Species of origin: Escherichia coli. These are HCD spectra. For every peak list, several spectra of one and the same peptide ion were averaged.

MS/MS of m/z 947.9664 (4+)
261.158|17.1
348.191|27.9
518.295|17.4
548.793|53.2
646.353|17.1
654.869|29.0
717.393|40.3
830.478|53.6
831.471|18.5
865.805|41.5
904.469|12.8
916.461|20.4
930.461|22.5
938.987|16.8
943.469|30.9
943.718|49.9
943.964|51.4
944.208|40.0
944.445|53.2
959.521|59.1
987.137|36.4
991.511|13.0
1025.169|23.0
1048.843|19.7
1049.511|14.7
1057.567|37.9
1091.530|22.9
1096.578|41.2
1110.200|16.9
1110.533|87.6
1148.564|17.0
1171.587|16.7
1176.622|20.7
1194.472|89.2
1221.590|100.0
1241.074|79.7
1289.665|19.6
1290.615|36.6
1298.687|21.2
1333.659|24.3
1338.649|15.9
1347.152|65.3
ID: EREMFGAEEDPFSVLTERELDVLHELAQGLSNK (strong, 90%)
Monoisotopic mass: 3787.8363 Da | Intensity explained: 66% | Bonds covered: 12 of 32 | Protein: Nitrate/nitrite response regulator protein NarP (narP, P31802) | Protein positions: 140-172 | Taxon: Escherichia coli
Fragment assignments: {"261.158": "y2", "348.191": "y3", "518.295": "y5", "548.793": "y10++", "646.353": "y6", "654.869": "y12++", "717.393": "y7", "830.478": "y8", "831.471": "y8 iso1", "865.805": "y23+++", "943.469": "p-H2O++++", "943.718": "p-NH3++++", "943.964": "p-NH3++++ iso1", "944.208": "p-NH3++++ iso2", "944.445": "p-NH3++++ iso3", "959.521": "y9", "987.137": "b25+++", "1096.578": "y10", "1110.200": "b29+++", "1194.472": "b10", "1241.074": "b21++", "1290.615": "b22++", "1338.649": "b23-NH3++", "1347.152": "b23++"}